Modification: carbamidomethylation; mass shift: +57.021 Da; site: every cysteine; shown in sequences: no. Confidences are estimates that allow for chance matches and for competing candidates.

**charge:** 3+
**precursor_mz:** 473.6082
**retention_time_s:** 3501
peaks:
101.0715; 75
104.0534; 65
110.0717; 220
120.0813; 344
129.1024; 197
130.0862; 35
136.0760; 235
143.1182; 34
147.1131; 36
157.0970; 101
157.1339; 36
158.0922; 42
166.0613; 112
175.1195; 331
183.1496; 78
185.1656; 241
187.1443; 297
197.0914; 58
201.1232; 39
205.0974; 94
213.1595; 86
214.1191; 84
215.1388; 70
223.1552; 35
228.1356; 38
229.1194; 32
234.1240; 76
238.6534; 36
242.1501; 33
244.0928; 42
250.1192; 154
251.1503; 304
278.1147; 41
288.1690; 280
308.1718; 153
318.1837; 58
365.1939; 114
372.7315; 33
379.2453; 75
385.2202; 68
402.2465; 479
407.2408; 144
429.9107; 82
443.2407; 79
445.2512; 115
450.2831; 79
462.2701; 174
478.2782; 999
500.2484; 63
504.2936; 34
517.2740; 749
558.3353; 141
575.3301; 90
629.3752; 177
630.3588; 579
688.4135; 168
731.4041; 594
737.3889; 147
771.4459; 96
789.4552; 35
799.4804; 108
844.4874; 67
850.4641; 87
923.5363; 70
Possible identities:
#1 LHGVAPLTLDQVR: 0.99
Explained intensity: 70%; Bond coverage: 10 of 12; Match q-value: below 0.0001; Protein: Phosphoglycolate phosphatase (gph, A1B995); Protein's organism: Paracoccus denitrificans; Residues the ladder does not order: L1-H2, Q11-V12
Fragment annotation: 175.1195 is y1, 402.2465 is y3, 517.2740 is y4, 630.3588 is y5, 731.4041 is y6, 844.4874 is y7, 251.1503 is b2, 308.1718 is b3, 407.2408 is b4, 478.2782 is b5, 575.3301 is b6, 288.1690 is b6^2, 688.4135 is b7, 789.4552 is b8, 158.0922 is y1-NH3, 385.2202 is y3-NH3, 500.2484 is y4-NH3, 923.5363 is y8-H2O, 462.2701 is y8-H2O^2, 771.4459 is b8-H2O, 223.1552 is a2, 379.2453 is a4, 450.2831 is a5, 129.1024 is int(GV-CO), 157.0970 is int(GV), 187.1443 is int(LT-CO), 201.1232 is int(LD-CO), 215.1388 is int(LT), 228.1356 is int(QV), 229.1194 is int(LD), 244.0928 is int(DQ), 365.1939 is int(HGVA), 101.0715 is imm. Q, 110.0717 is imm. H

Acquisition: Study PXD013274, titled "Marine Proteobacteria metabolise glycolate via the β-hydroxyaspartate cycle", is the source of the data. The sample was obtained from Paracoccus denitrificans PD1222. Sample details: strain: PD1222; material: cells; time: mid-exponential phase; extract: SDS lysate, tryptic peptides (SP3). Digestion enzyme: trypsin. The mass spectrometer used for acquisition was Q Exactive.